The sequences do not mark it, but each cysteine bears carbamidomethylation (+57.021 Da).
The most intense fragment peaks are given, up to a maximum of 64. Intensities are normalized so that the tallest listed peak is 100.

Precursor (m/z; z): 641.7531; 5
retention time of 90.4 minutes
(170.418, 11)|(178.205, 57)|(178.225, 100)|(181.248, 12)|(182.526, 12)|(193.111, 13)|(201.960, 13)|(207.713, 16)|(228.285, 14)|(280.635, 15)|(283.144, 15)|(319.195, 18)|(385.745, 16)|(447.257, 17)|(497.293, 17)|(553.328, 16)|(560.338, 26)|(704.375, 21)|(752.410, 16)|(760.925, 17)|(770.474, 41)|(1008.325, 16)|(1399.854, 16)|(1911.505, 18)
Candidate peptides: {"VAIEHLDKISDSVLVDIK[GG]DTEPLIQTAK": 0.60}
Neutral mass: 3203.729 Da
Assignments: 319.195 y3, 385.745 y7^2+, 447.257 y4, 560.338 y5, 704.375 b13^2+, 752.410 b14-NH3^2+, 760.925 b14^2+, 770.474 y7

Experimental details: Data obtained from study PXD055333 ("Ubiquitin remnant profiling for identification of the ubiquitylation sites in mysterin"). Organism(s): Homo sapiens. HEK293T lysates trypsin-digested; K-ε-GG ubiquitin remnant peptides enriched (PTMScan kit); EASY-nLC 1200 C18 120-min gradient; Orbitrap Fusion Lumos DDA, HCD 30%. Sample details: strain: HEK293T; material: cells; genotype: mysterin RZ finger mutant (H4509A) overexpression; extract: K-ε-GG ubiquitin remnant peptide enrichment. The peptides come from proteins digested with trypsin. Instrument: Orbitrap Fusion Lumos; fragmentation: HCD.